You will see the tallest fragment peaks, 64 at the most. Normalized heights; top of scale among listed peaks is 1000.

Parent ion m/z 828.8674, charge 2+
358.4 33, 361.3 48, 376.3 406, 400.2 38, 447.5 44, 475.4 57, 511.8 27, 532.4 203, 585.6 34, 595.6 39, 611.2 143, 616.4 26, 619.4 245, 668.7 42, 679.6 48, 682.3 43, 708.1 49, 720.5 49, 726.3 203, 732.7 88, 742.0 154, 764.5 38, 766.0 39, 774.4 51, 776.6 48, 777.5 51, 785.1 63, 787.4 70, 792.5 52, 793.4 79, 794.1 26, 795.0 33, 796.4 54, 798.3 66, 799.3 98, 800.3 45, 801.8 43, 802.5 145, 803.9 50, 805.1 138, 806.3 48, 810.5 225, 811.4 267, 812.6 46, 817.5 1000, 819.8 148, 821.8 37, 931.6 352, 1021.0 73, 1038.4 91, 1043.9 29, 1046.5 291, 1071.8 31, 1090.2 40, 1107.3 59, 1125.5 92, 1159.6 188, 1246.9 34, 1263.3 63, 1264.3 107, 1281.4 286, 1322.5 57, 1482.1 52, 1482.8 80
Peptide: SSC[+57.0215]YLDNPTSGVNSR
Reliability: 0.99
Modified residues: carbamidomethylation on C3 | Formula: C66H105N21O27S | Calculated monoisotopic mass: 1655.7209 Da | Mass error: -0.4 ppm | Explained intensity: 59%
Ions assigned:
358.4 33 ?, 361.3 48 ?, 376.3 406 y3+, 400.2 38 ?, 447.5 44 ?, 475.4 57 y4+, 511.8 27 ?, 532.4 203 y5+, 585.6 34 ?, 595.6 39 ?, 611.2 143 b5+, 616.4 26 ?, 619.4 245 y6+, 668.7 42 ?, 679.6 48 ?, 682.3 43 ?, 708.1 49 ?, 720.5 49 y7+, 726.3 203 b6+, 732.7 88 ?, 742.0 154 y13++, 764.5 38 ?, 766.0 39 ?, 774.4 51 ?, 776.6 48 ?, 777.5 51 ?, 785.1 63 ?, 787.4 70 ?, 792.5 52 ?, 793.4 79 ?, 794.1 26 ?, 795.0 33 ?, 796.4 54 ?, 798.3 66 ?, 799.3 98 y8-H2O+, 800.3 45 y8-H2O+ iso1, 801.8 43 ?, 802.5 145 ?, 803.9 50 ?, 805.1 138 ?, 806.3 48 ?, 810.5 225 ?, 811.4 267 ?, 812.6 46 ?, 817.5 1000 y8+, 819.8 148 prec-H2O++, 821.8 37 ?, 931.6 352 y9+, 1021.0 73 ?, 1038.4 91 b9+, 1043.9 29 ?, 1046.5 291 y10+, 1071.8 31 ?, 1090.2 40 ?, 1107.3 59 ?, 1125.5 92 b10+, 1159.6 188 y11+, 1246.9 34 ?, 1263.3 63 ?, 1264.3 107 ?, 1281.4 286 b12+, 1322.5 57 ?, 1482.1 52 ?, 1482.8 80 ?

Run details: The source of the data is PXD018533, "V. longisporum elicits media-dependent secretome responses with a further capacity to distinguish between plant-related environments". Sample organism: Verticillium longisporum. Proteins were digested with trypsin. The fragmentation method was CID, and the measurements were made on LTQ Orbitrap Velos. Fragment m/z values are accurate only to about 0.5.